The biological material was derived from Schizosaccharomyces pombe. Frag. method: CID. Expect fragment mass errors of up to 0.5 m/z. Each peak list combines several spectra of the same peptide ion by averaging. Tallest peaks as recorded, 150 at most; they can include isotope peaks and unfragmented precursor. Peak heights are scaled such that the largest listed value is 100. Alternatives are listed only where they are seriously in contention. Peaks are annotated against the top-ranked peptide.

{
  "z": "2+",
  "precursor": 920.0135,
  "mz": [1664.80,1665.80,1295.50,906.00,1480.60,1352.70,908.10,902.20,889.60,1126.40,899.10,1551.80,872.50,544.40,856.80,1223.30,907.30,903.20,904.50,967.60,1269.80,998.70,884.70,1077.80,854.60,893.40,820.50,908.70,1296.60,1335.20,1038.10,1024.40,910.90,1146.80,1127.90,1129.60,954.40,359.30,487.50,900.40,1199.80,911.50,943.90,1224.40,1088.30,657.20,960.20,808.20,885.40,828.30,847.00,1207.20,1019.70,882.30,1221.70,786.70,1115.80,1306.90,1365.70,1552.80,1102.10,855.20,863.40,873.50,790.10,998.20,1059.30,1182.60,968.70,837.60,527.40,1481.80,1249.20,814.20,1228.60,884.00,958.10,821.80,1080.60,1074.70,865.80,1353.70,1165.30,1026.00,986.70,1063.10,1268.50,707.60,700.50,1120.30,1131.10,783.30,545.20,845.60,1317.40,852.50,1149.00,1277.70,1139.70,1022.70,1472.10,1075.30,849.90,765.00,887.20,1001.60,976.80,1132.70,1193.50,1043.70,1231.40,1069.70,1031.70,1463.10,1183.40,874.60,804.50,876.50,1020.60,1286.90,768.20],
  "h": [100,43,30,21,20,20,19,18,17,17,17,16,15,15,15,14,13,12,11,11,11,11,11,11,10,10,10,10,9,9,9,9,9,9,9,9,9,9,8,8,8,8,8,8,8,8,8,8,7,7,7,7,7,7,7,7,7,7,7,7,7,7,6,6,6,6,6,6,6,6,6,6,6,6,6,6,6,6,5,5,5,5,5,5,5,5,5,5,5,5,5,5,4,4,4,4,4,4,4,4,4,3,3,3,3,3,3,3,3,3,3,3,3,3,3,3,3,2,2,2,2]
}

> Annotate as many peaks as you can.
y3 359.30, y4 487.50, y5 544.40, b7 820.50, y8 872.50, y8 13C 873.50, parent-H2O(2+) 910.90, b8 967.60, b8 13C 968.70, y9-H2O 1001.60, y10 1132.70, b10 1182.60, b10 13C 1183.40, b11-H2O 1277.70, b11 1295.50, b11 13C 1296.60, b12 1352.70, b12 13C 1353.70, b13 1480.60, b14 1551.80, b14 13C 1552.80, b15 1664.80, b15 13C 1665.80

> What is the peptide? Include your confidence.
1. GIM(+15.99)YLLIFSQLGQALR [very strong]

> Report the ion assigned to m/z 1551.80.
Ion b14 is the peak at m/z 1551.80: the first 14 residues (GIMYLLIFSQLGQA), charge 1+.

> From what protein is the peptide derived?
Uncharacterized transporter C5D6.04 (SPAC5D6.04, O14197), residues 158 to 173.